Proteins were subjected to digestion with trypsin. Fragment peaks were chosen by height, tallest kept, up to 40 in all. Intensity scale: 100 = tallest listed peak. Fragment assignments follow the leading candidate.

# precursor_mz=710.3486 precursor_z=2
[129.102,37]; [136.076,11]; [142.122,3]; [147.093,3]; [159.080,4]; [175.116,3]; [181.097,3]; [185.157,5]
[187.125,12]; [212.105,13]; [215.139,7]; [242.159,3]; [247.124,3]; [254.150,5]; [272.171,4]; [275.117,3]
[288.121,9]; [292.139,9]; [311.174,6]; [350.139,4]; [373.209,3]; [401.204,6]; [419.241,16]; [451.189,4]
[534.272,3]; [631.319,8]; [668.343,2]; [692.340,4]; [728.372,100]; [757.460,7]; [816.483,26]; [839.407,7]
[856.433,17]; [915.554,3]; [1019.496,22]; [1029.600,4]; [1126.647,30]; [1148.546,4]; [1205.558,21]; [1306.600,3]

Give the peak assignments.
175.116 [y1 +R], 272.171 [y2 +P], 419.241 [y3 +F], 534.272 [y4 +D], 631.319 [y5 +P], 728.372 [y6 +P], 856.433 [y7 +Q], 1019.496 [y8 +Y], 1205.558 [y10 +GE], 1306.600 [y11 +T], 215.139 [b2 +LT], 401.204 [b4 +GE], 839.407 [y7-NH3], 254.150 [b3-H2O], 373.209 [a4], 288.121 [internal-TGE], 136.076 [imm(Y)]

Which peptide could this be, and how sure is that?
LTGEYQPPDFPR 99%

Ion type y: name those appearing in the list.
y1, y2, y3, y4, y5, y6, y7, y8, y10 and y11.